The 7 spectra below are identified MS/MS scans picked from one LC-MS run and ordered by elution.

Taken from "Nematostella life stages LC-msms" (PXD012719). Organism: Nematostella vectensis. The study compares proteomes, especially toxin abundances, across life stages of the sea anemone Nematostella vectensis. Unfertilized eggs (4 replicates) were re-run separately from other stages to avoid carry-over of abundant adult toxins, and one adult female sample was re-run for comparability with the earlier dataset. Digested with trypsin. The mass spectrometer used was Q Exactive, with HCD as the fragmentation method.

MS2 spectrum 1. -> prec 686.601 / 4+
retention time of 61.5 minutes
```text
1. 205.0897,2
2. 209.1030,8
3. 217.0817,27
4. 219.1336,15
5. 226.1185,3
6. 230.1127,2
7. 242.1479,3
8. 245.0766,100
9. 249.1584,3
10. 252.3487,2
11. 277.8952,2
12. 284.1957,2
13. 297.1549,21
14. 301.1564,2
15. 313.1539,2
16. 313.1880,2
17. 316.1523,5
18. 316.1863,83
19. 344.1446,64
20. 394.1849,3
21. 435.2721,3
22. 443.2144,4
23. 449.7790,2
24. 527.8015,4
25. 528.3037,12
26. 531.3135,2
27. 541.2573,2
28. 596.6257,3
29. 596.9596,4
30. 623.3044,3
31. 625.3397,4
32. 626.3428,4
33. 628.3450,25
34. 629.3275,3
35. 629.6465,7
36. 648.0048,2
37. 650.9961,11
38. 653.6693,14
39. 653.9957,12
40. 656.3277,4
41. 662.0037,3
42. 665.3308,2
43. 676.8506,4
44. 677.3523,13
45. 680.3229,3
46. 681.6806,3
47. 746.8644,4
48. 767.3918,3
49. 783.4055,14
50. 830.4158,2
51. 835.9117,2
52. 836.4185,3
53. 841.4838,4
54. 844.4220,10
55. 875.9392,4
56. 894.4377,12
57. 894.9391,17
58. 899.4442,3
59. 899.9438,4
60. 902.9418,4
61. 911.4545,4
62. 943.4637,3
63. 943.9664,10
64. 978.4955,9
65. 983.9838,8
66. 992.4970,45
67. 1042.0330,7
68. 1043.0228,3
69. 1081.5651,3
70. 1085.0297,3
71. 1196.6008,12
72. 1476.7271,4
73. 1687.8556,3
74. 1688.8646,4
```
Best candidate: DEVVPAQPTSEHKGGKQEPSQPVPSL picked at isotope +2 (prob. 90%)
Elemental formula: C118H189N33O42
Bonds covered: 8 of 25
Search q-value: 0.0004
Matched peaks: y(2) at 219.1336, y(3) at 316.1863, y(10) at 1081.5651, b(2) at 245.0766, b(3) at 344.1446, b(4) at 443.2144, b(8) at 836.4185, b(17)^2 at 894.9391, b(17)^3 at 596.9596, y(17)-17^2 at 894.4377, a(2) at 217.0817, a(3) at 316.1523, internal QP at 226.1185, internal PAQ at 297.1549

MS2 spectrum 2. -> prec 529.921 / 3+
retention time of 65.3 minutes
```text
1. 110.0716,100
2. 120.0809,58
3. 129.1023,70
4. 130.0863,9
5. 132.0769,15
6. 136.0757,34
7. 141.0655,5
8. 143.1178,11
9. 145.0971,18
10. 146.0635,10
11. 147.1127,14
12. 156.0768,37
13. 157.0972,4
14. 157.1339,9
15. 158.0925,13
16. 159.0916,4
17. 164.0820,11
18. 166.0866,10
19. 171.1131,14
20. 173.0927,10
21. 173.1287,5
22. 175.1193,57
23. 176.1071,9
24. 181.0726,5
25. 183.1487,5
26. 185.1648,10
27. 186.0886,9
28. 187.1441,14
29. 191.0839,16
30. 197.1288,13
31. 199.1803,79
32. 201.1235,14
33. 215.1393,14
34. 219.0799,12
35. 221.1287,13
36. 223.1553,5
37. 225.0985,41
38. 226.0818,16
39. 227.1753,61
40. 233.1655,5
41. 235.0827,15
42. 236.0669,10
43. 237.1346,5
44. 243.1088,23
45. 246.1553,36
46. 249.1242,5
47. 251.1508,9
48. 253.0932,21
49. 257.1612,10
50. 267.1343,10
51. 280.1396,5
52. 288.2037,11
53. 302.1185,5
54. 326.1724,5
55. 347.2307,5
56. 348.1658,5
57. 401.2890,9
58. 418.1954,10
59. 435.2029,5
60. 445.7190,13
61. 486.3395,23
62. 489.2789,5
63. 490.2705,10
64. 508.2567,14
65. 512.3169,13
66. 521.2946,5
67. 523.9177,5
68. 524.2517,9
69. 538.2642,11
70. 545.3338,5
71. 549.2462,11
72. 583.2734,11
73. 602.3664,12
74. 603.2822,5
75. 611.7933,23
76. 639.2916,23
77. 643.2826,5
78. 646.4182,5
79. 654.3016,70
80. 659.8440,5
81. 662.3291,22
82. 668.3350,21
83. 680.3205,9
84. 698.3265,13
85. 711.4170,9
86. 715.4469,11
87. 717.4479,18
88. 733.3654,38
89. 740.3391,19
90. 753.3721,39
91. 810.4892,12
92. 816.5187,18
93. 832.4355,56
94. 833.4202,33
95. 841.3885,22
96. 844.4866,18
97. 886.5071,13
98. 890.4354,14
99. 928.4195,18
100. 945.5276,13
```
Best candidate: N[+0.9840]HIFGQHVANYMR (prob. 99%)
Elemental formula: C70H102N22O19S
Bonds covered: 7 of 12
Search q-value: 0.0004
Matched peaks: y(1) at 175.1193, y(5) at 654.3016, y(6) at 753.3721, y(7) at 890.4354, y(7)^2 at 445.7190, y(9)^2 at 538.2642, y(10)^2 at 611.7933, y(11)^2 at 668.3350, b(2) at 253.0932, b(6) at 698.3265, b(7)^2 at 418.1954, y(1)-17 at 158.0925, y(10)-17^2 at 603.2822, b(2)-18 at 235.0827, b(2)-17 at 236.0669, b(3)-18 at 348.1658, b(6)-18 at 680.3205, a(2) at 225.0985, prec-18^3 at 523.9177, immonium H at 110.0716, immonium F at 120.0809, immonium Y at 136.0757, prec-18^3 isotope at 524.2517

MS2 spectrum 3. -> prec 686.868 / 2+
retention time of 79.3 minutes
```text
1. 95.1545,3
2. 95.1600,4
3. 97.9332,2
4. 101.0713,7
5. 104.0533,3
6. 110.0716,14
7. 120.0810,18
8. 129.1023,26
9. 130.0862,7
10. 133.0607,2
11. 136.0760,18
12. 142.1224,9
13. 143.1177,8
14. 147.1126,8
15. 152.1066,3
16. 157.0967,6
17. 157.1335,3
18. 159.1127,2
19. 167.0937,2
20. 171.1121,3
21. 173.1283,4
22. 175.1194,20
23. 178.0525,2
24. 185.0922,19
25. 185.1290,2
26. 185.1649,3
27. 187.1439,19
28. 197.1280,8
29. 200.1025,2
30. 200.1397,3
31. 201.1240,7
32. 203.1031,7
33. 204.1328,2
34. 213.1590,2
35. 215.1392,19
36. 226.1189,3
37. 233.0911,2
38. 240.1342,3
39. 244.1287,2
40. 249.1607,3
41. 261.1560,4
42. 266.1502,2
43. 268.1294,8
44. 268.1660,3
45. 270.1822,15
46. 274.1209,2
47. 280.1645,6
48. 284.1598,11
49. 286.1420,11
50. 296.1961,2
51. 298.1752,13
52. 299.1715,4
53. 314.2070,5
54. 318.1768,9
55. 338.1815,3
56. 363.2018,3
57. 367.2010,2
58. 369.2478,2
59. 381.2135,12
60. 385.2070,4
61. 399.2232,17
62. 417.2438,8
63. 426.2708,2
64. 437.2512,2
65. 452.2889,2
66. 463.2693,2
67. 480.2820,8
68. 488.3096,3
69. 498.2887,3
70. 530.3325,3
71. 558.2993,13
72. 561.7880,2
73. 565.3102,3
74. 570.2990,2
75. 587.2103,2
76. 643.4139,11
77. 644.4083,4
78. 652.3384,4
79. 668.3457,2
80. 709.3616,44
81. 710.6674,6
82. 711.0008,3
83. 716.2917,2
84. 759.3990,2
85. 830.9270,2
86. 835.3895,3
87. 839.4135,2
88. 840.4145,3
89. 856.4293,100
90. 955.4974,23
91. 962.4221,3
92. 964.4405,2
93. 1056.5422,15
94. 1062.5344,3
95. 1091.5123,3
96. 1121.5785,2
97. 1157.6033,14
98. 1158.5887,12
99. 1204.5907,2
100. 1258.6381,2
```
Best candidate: LTTTVFGSQVYR picked at isotope +1 (prob. 99%)
Elemental formula: C62H98N16O19
Bonds covered: 11 of 11
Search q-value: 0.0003
Matched peaks: y(1) at 175.1194, y(2) at 338.1815, y(3) at 437.2512, y(4) at 565.3102, y(5) at 652.3384, y(6) at 709.3616, y(7) at 856.4293, y(8) at 955.4974, y(9) at 1056.5422, y(10) at 1157.6033, y(11) at 1258.6381, b(2) at 215.1392, y(7)-17 at 839.4135, y(10)-18^2 at 570.2990, b(2)-18 at 197.1280, b(3)-18 at 298.1752, b(4)-18 at 399.2232, b(5)-18 at 498.2887, a(2) at 187.1439, internal TV-28 at 173.1283, internal TT-18 at 185.0922, internal TV at 201.1240, internal TT at 203.1031, immonium Q at 101.0713, immonium F at 120.0810, immonium Y at 136.0760, y(7)-17 isotope at 840.4145

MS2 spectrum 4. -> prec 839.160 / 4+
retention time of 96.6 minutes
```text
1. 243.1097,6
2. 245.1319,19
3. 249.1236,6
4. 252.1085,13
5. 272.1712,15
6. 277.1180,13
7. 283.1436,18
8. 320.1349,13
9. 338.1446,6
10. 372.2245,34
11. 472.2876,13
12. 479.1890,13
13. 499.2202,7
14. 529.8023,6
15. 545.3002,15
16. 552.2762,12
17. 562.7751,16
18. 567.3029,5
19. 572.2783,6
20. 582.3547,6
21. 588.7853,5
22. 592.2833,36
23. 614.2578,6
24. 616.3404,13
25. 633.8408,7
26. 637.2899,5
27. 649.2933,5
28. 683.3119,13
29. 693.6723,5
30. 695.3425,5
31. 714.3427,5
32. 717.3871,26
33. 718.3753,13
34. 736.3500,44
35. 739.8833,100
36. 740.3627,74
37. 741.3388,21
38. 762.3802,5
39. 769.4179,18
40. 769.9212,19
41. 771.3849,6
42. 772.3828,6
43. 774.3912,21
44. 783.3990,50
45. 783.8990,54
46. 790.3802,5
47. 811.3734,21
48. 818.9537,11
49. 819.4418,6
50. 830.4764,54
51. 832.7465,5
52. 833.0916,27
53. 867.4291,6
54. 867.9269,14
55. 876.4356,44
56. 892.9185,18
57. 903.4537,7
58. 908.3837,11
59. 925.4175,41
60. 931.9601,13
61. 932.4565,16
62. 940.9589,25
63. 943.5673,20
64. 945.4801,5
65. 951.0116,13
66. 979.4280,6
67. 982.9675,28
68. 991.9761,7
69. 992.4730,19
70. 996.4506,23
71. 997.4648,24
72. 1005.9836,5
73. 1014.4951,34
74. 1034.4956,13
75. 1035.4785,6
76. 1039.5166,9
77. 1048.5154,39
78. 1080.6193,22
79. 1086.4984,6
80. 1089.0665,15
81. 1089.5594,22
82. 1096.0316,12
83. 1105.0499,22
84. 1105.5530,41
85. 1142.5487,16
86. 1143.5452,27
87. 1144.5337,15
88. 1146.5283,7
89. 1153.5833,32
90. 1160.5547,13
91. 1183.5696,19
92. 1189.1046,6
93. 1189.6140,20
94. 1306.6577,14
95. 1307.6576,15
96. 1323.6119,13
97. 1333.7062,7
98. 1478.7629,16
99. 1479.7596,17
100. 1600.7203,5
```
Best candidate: MISKPQASDTTYFEWSPDGEHILTATTAPR picked at isotope +3 (prob. 99%)
Elemental formula: C148H224N38O49S
Bonds covered: 16 of 29
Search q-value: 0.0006
Matched peaks: y(2) at 272.1712, y(5) at 545.3002, y(6) at 616.3404, y(7) at 717.3871, y(8) at 830.4764, y(9) at 943.5673, y(9)^2 at 472.2876, y(10) at 1080.6193, y(12)^2 at 633.8408, y(14) at 1478.7629, y(14)^2 at 739.8833, y(15)^2 at 783.3990, y(16)^2 at 876.4356, y(17)^2 at 940.9589, y(18)^2 at 1014.4951, y(19)^2 at 1096.0316, y(20)^2 at 1146.5283, b(2) at 245.1319, b(11) at 1160.5547, b(12) at 1323.6119, y(15)-18^2 at 774.3912, y(16)-18^2 at 867.4291, y(16)-17^2 at 867.9269, y(17)-18^2 at 931.9601, y(17)-17^2 at 932.4565, y(18)-17^2 at 1005.9836, b(11)-18 at 1142.5487, b(11)-17 at 1143.5452, b(11)-17^2 at 572.2783, internal PDGEHI at 649.2933, y(15)^2 isotope at 783.8990, y(14) isotope at 1479.7596

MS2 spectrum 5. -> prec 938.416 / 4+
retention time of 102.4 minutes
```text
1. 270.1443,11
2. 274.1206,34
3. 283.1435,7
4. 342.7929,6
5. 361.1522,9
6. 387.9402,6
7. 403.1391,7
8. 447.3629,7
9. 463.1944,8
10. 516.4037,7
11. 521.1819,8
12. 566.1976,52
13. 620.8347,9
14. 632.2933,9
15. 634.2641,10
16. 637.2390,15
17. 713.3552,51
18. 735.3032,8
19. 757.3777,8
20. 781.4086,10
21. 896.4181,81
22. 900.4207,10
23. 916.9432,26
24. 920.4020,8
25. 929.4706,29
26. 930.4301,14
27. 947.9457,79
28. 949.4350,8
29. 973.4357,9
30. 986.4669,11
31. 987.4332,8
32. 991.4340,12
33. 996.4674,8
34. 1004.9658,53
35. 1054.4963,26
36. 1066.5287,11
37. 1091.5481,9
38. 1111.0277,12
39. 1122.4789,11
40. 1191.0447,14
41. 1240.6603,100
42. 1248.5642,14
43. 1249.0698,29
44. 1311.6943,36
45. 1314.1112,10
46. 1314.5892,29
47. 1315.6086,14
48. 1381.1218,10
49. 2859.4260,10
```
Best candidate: LC[+57.0215]SC[+57.0215]ITGQAMMDC[+57.0215]LVNPPRPGDESYDEFTKEK picked at isotope +2 (prob. 99%)
Elemental formula: C156H246N42O55S5
Bonds covered: 16 of 31
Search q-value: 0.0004
Matched peaks: y(6) at 781.4086, y(7) at 896.4181, y(16)^2 at 947.9457, y(16)^3 at 632.2933, y(17)^2 at 1004.9658, y(18)^2 at 1054.4963, y(19)^2 at 1111.0277, y(20)^2 at 1191.0447, y(21)^2 at 1248.5642, y(22)^2 at 1314.1112, b(2) at 274.1206, b(3) at 361.1522, b(4) at 521.1819, b(5) at 634.2641, b(6) at 735.3032, b(8) at 920.4020, b(9) at 991.4340, b(10) at 1122.4789, y(17)-17^2 at 996.4674, b(9)-18 at 973.4357, y(21)^2 isotope at 1249.0698

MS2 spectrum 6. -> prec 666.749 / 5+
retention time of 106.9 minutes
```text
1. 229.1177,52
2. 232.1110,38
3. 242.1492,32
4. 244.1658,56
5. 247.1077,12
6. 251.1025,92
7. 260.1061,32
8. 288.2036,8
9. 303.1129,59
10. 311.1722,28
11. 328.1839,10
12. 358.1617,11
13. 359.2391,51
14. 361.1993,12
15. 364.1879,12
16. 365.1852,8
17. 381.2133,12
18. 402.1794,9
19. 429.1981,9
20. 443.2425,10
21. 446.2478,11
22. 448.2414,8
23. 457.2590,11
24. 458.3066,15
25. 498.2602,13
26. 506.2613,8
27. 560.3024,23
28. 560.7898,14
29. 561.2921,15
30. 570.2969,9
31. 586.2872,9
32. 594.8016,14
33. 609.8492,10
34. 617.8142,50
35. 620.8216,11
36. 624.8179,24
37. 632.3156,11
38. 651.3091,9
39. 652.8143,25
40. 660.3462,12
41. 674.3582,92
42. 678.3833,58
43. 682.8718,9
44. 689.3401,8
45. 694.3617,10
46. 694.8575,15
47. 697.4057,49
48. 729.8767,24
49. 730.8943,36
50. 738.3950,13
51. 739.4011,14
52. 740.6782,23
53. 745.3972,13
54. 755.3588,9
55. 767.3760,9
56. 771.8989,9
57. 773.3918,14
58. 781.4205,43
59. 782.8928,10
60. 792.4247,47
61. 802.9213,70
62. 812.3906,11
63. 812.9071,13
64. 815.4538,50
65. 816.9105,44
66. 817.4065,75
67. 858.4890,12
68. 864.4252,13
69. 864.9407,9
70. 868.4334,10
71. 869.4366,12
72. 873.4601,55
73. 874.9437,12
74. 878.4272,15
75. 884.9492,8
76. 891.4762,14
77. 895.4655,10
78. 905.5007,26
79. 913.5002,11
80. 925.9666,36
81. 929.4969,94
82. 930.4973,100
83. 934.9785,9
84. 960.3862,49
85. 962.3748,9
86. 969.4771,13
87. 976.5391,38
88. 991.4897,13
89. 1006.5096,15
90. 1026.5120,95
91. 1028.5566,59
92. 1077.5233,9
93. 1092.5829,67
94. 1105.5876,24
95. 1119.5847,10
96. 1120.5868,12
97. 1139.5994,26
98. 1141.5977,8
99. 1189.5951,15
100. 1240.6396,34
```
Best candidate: VKPHRPWFGIEQEYTLLDIDGHPLGWPK picked at isotope +1 (prob. 90%)
Elemental formula: C158H230N40O40
Bonds covered: 13 of 27
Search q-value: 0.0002
Matched peaks: y(2) at 244.1658, y(6) at 697.4057, y(8) at 891.4762, y(8)^2 at 446.2478, y(9) at 1006.5096, y(10) at 1119.5847, y(10)^2 at 560.3024, y(11)^2 at 617.8142, y(13)^2 at 730.8943, y(14)^2 at 781.4205, y(17)^2 at 991.4897, b(9) at 1105.5876, b(10)^2 at 609.8492, b(11)^2 at 674.3582, b(12)^2 at 738.3950, b(13)^2 at 802.9213, b(15)^2 at 934.9785, b(12)-17^2 at 729.8767, b(15)-18^2 at 925.9666, y(10) isotope at 1120.5868

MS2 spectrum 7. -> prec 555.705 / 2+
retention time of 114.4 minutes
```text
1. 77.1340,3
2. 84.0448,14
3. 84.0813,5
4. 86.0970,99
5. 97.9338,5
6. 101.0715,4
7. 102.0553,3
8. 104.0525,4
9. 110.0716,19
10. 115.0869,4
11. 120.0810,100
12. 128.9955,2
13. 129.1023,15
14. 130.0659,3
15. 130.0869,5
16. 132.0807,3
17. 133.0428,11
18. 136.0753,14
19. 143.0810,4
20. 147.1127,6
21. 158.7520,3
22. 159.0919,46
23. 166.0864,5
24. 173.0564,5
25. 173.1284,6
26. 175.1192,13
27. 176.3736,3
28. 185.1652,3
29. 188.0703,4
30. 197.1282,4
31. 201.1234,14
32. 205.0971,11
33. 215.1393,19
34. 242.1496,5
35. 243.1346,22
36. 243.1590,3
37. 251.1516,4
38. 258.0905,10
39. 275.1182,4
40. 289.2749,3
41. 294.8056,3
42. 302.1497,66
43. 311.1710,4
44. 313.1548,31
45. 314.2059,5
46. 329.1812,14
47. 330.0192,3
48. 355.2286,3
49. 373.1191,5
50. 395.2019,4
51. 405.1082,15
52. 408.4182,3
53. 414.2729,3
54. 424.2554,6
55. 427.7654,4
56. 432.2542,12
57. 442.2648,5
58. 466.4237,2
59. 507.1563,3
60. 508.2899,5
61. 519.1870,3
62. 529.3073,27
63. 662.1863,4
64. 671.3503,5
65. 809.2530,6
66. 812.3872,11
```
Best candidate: C[+57.0215]EDPC[+57.0215]FPW (prob. 95%)
Elemental formula: C49H63N11O15S2
Bonds covered: 4 of 7
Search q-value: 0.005
Cleavage: one end was not made by the enzyme
Matched peaks: y(1) at 205.0971, y(2) at 302.1497, b(3) at 405.1082, b(5) at 662.1863, b(6) at 809.2530, a(1) at 133.0428, internal DPC[+57.0215] at 373.1191, immonium E-18 at 84.0448, immonium E at 102.0553, immonium F at 120.0810, immonium W at 159.0919